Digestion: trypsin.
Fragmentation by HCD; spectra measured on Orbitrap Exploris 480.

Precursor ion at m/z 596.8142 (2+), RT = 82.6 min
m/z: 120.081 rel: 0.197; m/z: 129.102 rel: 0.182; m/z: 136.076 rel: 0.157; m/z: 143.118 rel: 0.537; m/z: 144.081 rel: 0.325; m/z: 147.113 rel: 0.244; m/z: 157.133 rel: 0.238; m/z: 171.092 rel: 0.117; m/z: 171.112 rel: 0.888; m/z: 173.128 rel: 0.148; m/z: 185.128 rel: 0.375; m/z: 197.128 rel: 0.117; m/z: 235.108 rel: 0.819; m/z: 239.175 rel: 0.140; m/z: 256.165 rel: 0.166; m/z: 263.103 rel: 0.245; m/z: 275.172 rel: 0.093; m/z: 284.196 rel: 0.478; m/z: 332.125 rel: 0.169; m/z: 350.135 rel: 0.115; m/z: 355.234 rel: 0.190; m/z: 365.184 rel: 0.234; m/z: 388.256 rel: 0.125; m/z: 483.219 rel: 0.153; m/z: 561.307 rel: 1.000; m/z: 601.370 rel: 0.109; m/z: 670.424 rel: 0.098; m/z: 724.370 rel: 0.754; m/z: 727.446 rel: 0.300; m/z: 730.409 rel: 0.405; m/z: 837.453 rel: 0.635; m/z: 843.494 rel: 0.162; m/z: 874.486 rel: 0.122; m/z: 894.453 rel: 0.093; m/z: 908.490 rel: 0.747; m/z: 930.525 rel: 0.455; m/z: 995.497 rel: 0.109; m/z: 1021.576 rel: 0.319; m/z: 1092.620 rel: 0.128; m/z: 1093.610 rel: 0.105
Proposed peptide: DFSIENVIQK
P(correct): 0.99
Modifications: none | Molecular formula: C53H85N13O18 | Calculated mass: 1191.6136 Da | Mass error: +0.2 ppm | Backbone bonds with an ion: 7 of 9 | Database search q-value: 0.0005 | Order not shown by the fragments: D1-F2, N6-V7
Annotation: 120.08: immonium F; 129.10: y1-H2O; 147.11: y1; 235.11: a2; 263.10: b2; 275.17: y2; 332.13: b3-H2O; 350.14: b3; 388.26: y3; 601.37: y5; 730.41: y6; 843.49: y7; 930.53: y8
Probable second peptide in the scan: VALALYPVSMK/2 at m/z 596.34, with 171.11: b2; 284.20: b3; 355.23: b4; 365.18: y3; 561.31: y5; 724.37: y6; 837.45: y7; 908.49: y8; 1021.58: y9